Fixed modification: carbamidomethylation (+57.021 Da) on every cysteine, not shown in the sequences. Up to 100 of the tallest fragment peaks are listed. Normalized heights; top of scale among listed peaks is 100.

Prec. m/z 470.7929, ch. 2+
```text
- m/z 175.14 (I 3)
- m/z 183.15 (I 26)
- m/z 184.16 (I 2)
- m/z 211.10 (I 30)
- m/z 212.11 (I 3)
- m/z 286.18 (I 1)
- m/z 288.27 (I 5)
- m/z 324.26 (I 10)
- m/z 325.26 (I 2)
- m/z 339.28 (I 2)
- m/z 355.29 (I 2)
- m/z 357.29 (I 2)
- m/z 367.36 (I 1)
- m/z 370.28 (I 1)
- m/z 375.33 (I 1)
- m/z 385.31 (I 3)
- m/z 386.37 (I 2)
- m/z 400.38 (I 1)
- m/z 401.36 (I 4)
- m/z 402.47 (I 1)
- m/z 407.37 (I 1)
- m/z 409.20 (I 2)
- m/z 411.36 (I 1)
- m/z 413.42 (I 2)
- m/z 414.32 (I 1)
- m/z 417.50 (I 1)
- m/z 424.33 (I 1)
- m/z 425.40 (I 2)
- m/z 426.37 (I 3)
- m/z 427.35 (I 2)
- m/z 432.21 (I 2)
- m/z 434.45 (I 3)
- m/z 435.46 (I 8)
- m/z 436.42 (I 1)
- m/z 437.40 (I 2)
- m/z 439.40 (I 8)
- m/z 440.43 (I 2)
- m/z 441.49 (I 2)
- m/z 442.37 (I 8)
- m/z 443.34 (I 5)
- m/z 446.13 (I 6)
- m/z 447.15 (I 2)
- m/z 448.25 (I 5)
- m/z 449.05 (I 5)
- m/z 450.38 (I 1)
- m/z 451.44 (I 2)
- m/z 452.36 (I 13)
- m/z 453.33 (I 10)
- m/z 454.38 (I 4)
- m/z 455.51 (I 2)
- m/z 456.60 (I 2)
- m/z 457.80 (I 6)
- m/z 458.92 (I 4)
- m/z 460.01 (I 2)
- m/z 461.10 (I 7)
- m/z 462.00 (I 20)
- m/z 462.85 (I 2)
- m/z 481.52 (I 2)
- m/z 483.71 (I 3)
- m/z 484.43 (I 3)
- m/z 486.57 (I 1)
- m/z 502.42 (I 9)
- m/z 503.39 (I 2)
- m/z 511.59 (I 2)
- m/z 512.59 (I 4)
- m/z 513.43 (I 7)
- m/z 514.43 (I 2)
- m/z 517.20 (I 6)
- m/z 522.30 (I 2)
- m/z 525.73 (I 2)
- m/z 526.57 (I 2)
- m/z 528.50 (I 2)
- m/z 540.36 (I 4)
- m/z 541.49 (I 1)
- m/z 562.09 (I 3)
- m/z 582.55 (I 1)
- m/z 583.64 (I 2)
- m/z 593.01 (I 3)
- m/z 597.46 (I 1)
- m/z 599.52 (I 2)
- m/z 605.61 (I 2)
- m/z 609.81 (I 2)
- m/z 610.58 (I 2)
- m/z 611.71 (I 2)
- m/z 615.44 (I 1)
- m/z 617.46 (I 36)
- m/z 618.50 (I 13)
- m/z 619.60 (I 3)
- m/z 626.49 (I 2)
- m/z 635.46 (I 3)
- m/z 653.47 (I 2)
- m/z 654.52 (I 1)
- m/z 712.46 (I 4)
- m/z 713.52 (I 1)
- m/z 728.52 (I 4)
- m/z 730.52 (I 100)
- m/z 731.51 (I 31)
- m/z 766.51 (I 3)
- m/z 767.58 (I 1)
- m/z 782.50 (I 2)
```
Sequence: PLLDTLLR (confidence 85%)
Monoisotopic mass: 939.5753 Da; Intensity explained: 61%; Bonds covered: 6 of 7; Neutral mass: 939.571 Da; Order not shown by the fragments: P1-L2
Peak labels: 175.14 = y1, 183.15 = a2, 211.10 = b2, 288.27 = y2, 324.26 = b3, 401.36 = y3, 402.47 = y3 isotope, 439.40 = b4, 440.43 = b4 isotope, 462.00 = parent-H2O(2+), 484.43 = y4-H2O, 502.42 = y4, 503.39 = y4 isotope, 522.30 = b5-H2O, 540.36 = b5, 541.49 = b5 isotope, 617.46 = y5, 618.50 = y5 isotope, 635.46 = b6-H2O, 653.47 = b6, 654.52 = b6 isotope, 712.46 = y6-H2O, 730.52 = y6, 731.51 = y6 isotope, 766.51 = b7, 767.58 = b7 isotope

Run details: The protease here was trypsin. Source instrument: LTQ Orbitrap Velos. Fragments were measured at unit resolution, so match them within 0.5 m/z.